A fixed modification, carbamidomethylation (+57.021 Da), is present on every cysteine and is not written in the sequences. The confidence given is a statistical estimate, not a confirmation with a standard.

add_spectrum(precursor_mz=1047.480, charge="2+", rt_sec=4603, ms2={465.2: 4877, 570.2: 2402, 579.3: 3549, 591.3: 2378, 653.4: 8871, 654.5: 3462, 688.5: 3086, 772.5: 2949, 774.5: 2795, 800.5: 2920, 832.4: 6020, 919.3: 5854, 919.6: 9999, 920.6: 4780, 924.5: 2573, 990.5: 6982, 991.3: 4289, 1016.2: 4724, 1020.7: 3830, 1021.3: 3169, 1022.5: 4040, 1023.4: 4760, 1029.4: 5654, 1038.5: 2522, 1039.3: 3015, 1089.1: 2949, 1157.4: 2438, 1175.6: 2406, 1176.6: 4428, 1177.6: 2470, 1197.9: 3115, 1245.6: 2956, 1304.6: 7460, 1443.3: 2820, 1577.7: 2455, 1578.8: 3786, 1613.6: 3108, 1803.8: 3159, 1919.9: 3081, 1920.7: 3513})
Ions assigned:
| m/z | ion |
|---|---|
| 688.5 | y6 |
| 772.5 | b7-H2O |
| 832.4 | y8 |
| 919.6 | y9 |
| 920.6 | y9 13C |
| 990.5 | y10 |
| 991.3 | y10 13C |
| 1038.5 | parent-H2O(2+) |
| 1175.6 | b11 |
| 1176.6 | y12 |
| 1177.6 | y12 13C |
| 1245.6 | b12-NH3 |
| 1304.6 | y13 |
| 1577.7 | y15 |
| 1919.9 | b19 |
| 1920.7 | b19 13C |
Candidate peptides:
- SAMLNSWQDAASGSQAQSVR (strong)
PTMs: none
Calculated monoisotopic mass: 2092.9596 Da
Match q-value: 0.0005
Protein match: EF-hand domain-containing protein (AB1Y20_006741, A0AB34J189)
Protein positions: 375-394
Species: Prymnesium parvum
Measured neutral mass: 2092.945 Da
Stretches of unproven order: S1-N5, S6-W7, D9-A10, G13-S14, Q15-V19

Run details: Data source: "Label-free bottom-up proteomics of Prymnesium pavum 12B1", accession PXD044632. Source species: Prymnesium parvum. Digestion: trypsin. Instrument and fragmentation method: Orbitrap Fusion, CID. Low-resolution MS/MS; allow 0.5 m/z on fragment masses.